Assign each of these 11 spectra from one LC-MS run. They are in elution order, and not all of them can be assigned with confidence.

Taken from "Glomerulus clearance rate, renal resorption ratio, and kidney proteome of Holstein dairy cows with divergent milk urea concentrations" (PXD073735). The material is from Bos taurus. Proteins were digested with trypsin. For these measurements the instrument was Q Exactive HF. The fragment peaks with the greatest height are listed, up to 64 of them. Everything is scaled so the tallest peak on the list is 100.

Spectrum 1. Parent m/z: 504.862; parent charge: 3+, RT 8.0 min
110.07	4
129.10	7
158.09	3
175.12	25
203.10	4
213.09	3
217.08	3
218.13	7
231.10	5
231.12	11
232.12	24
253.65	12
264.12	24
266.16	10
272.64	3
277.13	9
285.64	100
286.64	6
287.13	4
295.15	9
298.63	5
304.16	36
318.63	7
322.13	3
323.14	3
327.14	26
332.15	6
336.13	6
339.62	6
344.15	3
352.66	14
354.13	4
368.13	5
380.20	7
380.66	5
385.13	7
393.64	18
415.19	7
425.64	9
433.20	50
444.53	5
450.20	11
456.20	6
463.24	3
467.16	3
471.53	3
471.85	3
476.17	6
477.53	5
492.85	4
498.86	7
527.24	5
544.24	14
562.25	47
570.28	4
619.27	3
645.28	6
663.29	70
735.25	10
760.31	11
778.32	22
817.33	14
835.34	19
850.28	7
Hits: {"KHNM[Oxidation]C[Trioxidation]GDTEEER": 0.90}
Peak identities: imm H = 110.07, y1-NH3 = 158.09, y1 = 175.12, internal TE-CO = 203.10, internal TE-H2O = 213.09, internal DT = 217.08, internal TE = 231.10, b4²⁺ = 264.12, b2 = 266.16, y2-NH3 = 287.13, y2 = 304.16, y5-H2O²⁺ = 323.14, y5²⁺ = 332.15, b5²⁺ = 339.62, b6²⁺ = 368.13, b3 = 380.20, y6-H2O²⁺ = 380.66, y3-H2O = 415.19, b7²⁺ = 425.64, y3 = 433.20, b4-CH4SO = 463.24, b8-H2O²⁺ = 467.16, b8²⁺ = 476.17, precursor-H2O³⁺ = 498.86, b4 = 527.24, y4-H2O = 544.24, y4 = 562.25, y5-H2O = 645.28, y5 = 663.29, b6 = 735.25, y6-H2O = 760.31, y6 = 778.32, y7-H2O = 817.33, y7 = 835.34, b7 = 850.28

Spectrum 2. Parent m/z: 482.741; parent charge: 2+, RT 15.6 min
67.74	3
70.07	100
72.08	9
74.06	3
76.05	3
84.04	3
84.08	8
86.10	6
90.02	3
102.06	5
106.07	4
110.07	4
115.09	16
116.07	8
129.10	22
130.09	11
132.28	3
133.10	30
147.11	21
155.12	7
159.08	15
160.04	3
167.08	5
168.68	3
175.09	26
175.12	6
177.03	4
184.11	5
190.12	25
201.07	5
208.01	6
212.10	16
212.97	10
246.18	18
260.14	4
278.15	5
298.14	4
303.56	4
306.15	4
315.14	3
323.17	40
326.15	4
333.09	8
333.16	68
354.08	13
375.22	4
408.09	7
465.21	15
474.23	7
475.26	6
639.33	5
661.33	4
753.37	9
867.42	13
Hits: {"PNNTYEVK": 0.99}
Peak identities: imm P = 70.07, imm V = 72.08, imm T = 74.06, imm E-H2O = 84.04, imm K-NH3 = 84.08, imm E = 102.06, y1-H2O = 129.10, y1-NH3 = 130.09, y1 = 147.11, a2 = 184.11, b2 = 212.10, y2 = 246.18, b3 = 326.15, y3 = 375.22, precursor-NH3²⁺ = 474.23, y5 = 639.33, y6 = 753.37, y7 = 867.42

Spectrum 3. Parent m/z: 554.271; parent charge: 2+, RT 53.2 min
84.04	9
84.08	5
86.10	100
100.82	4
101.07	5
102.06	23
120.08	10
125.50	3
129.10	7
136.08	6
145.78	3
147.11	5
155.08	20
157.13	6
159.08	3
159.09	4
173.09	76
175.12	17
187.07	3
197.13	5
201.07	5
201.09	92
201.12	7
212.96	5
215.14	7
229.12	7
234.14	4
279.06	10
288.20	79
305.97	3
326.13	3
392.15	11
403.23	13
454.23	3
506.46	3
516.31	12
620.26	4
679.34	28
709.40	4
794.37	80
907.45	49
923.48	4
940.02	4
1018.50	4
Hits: {"AEIDM[Dioxidation]LDIR": 0.90}
Peak identities: imm E-H2O = 84.04, imm L/I = 86.10, imm E = 102.06, a2 = 173.09, y1 = 175.12, b2 = 201.09, internal ID-CO = 201.12, internal ID = 229.12, internal DM[Dioxidation] = 279.06, y2 = 288.20, internal IDM[Dioxidation] = 392.15, y3 = 403.23, y7²⁺ = 454.23, y4 = 516.31, y5 = 679.34, y6 = 794.37, y7 = 907.45

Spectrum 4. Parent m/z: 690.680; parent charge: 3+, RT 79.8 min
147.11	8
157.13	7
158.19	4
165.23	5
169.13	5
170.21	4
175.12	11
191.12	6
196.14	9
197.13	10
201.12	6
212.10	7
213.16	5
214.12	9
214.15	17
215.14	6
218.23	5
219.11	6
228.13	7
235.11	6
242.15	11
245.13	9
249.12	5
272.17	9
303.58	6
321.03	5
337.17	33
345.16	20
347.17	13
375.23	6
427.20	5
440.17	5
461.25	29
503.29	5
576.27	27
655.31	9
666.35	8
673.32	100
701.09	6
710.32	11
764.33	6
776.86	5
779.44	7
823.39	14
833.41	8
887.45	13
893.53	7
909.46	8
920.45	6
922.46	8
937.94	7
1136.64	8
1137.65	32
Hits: {"FAQYAEIVNFTLPN[Deamidated]GTQR": 0.99}
Peak identities: y1 = 175.12, a2 = 191.12, internal TL-H2O = 197.13, internal IV = 213.16, internal VN = 214.12, internal TL = 215.14, b2 = 219.11, internal YA = 235.11, y6²⁺ = 337.17, b3 = 347.17, y4 = 461.25, y5 = 576.27, y6-H2O = 655.31, y6 = 673.32, b6 = 710.32, b7 = 823.39, y8 = 887.45, b8 = 922.46

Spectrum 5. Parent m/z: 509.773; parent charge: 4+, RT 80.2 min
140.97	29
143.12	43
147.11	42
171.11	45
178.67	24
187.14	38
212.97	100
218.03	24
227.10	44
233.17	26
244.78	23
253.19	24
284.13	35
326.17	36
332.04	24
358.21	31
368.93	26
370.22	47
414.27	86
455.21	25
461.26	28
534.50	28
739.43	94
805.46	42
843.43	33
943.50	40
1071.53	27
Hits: {"AVGMHSFLVAGPEPLDPAVK selected as M+1": 0.90}
Peak identities: a2 = 143.12, y1 = 147.11, b2 = 171.11, internal GPE = 284.13, internal PLD = 326.17, y7²⁺ = 370.22, y4 = 414.27, internal EPLD = 455.21, y7 = 739.43

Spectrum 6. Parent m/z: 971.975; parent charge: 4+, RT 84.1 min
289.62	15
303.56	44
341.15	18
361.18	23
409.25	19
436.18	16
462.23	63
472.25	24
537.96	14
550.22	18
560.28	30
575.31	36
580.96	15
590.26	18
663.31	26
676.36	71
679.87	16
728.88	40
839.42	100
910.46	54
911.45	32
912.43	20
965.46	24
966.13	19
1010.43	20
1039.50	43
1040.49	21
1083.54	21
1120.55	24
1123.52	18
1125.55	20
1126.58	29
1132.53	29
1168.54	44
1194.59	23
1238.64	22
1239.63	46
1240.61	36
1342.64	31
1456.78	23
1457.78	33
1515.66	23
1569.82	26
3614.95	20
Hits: {"AMAEINERPIIFALSNPTAQAEC[Propionamide]TAEEAYTLTEGR selected as M+3": 0.75, "AMAEINERPIIFALSN[Deamidated]PTAQAEC[Propionamide]TAEEAYTLTEGR selected as M+2": 0.10}
A deamidated peptide is hard to tell from a heavier isotope of the unmodified one.
Peak identities under the best match: y3 = 361.18, y4 = 462.23, y5 = 575.31, y6 = 676.36, b13²⁺ = 728.88, y7 = 839.42, y8 = 910.46, y9 = 1039.50, b10 = 1125.55, y10 = 1168.54, b11 = 1238.64, b13 = 1456.78, b13 iso1 = 1457.78, b14 = 1569.82

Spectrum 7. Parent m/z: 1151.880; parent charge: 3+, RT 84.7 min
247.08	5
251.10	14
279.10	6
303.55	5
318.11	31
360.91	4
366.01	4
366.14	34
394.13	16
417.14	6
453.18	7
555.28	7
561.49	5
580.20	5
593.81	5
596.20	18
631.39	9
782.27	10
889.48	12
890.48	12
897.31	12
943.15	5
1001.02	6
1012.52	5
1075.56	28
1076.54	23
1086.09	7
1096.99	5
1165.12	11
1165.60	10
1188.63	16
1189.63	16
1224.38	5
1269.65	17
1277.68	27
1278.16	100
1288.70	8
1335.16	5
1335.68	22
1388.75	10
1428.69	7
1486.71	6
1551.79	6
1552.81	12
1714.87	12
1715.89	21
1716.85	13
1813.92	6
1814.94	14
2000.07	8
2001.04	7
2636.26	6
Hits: {"AMDYDWDPEGTGLSVVYYTVLGEGSNSGAIKR selected as M+3": 0.90}
Peak identities: b3 = 318.11, internal DYD = 394.13, internal DWD = 417.14, internal PEGTGL = 555.28, internal DYDW = 580.20, b5 = 596.20, y6 = 631.39, b6 = 782.27, y9 = 889.48, y9 iso1 = 890.48, b7 = 897.31, y11 = 1075.56, y12 = 1188.63, y12 iso1 = 1189.63, y25²⁺ = 1277.68, y26²⁺ = 1335.16, y14 = 1388.75, y15 = 1551.79, y16 = 1714.87, y16 iso1 = 1715.89, y17 = 1813.92, y17 iso1 = 1814.94, y19 = 2000.07

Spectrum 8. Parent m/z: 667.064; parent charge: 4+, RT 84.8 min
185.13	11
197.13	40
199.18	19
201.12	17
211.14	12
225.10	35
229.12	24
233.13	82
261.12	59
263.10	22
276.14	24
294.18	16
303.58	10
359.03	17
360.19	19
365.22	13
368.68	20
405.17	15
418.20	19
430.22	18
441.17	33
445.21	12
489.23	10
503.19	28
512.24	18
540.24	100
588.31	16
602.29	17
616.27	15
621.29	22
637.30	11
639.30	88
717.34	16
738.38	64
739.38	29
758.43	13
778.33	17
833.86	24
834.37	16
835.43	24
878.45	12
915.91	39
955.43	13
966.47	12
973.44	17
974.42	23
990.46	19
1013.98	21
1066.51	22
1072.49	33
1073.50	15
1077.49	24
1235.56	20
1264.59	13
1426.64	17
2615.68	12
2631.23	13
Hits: {"SHTDVVPVFQEYWSHDPFEAFK": 0.99}
Peak identities: internal VP = 197.13, b2 = 225.10, internal FQ = 276.14, y2 = 294.18, y3 = 365.22, b7²⁺ = 368.68, internal FQE = 405.17, y7-H2O²⁺ = 418.20, b4 = 441.17, internal PFEA = 445.21, a5 = 512.24, b5 = 540.24, b6-H2O = 621.29, b6 = 639.30, y6 = 738.38, y12²⁺ = 778.33, y13-NH3²⁺ = 833.86, b8 = 835.43, y14²⁺ = 915.91, b16-H2O²⁺ = 955.43, y8-NH3 = 973.44, y8 = 990.46, y16²⁺ = 1013.98, y9 = 1077.49, y11 = 1426.64

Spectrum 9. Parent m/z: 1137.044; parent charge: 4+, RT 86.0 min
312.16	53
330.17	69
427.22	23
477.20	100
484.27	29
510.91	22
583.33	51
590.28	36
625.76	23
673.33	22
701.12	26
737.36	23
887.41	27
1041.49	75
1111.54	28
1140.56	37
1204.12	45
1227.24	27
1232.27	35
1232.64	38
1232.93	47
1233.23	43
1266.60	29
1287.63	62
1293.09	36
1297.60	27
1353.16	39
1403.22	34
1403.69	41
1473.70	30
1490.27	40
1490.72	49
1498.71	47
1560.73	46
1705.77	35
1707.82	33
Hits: {"DTLM[Oxidation]ITGTPEVTC[Propionamide]VVVNVGHDN[Deamidated]PEVQFSWFVDDVEVHTAR selected as M+1": 0.40, "DTLM[Oxidation]ITGTPEVTC[Propionamide]VVVNVGHDNPEVQFSWFVDDVEVHTAR selected as M+2": 0.30, "DTLM[Oxidation]ITGTPEVTC[Propionamide]VVVN[Deamidated]VGHDNPEVQFSWFVDDVEVHTAR selected as M+1": 0.10, "DTLM[Oxidation]ITGTPEVTC[Propionamide]VVVNVGHDNPEVQ[Deamidated]FSWFVDDVEVHTAR selected as M+1": 0.05}
A deamidated peptide is hard to tell from a heavier isotope of the unmodified one.
Peak identities under the best match: b3-H2O = 312.16, b3 = 330.17, internal TPEV = 427.22, b4 = 477.20, y4 = 484.27, y5 = 583.33, b5 = 590.28, b6-H2O = 673.33, y12²⁺ = 737.36, y9 = 1041.49, y10 = 1140.56, y11 = 1287.63, y22²⁺ = 1293.09, y12 = 1473.70, y26²⁺ = 1498.71, y13 = 1560.73, y14 = 1707.82

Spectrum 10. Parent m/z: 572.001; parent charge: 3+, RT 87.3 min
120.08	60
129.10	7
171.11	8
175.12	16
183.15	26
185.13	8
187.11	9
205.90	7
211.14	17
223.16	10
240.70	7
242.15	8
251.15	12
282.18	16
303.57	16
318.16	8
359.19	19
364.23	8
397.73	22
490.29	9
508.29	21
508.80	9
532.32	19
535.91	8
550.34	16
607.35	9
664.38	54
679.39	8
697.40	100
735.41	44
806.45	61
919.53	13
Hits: {"HILSVFPLAAGVFSVR selected as M+1": 0.99}
Peak identities: imm F = 120.08, y1 = 175.12, internal PL-CO = 183.15, internal LA = 185.13, internal SV = 187.11, internal PL = 211.14, a2 = 223.16, b2 = 251.15, internal PLA = 282.18, b3 = 364.23, b7²⁺ = 397.73, y4 = 508.29, y10²⁺ = 508.80, b5-H2O = 532.32, b5 = 550.34, y5 = 607.35, y6 = 664.38, b6-H2O = 679.39, b6 = 697.40, y7 = 735.41, y8 = 806.45, y9 = 919.53

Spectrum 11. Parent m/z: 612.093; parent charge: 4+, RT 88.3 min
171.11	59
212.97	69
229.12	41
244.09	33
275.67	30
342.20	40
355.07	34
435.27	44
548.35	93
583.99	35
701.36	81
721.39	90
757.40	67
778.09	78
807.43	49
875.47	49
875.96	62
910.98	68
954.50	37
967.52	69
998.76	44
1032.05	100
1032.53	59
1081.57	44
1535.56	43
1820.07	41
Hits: {"IGIVELAHVLPTEENFLLLFR + a sodium ion in place of a proton (+21.982 Da) (site open)": 0.90}
Peak identities: b2 = 171.11, internal VE = 229.12, internal EN = 244.09, internal IVE = 342.20, y3 = 435.27, y4 = 548.35, y14³⁺ = 583.99, y18³⁺ = 721.39, y12²⁺ = 757.40, y20³⁺ = 778.09, y14²⁺ = 875.47, y14²⁺ iso1 = 875.96, y15²⁺ = 910.98, y16²⁺ = 967.52, y17²⁺ = 1032.05, y18²⁺ = 1081.57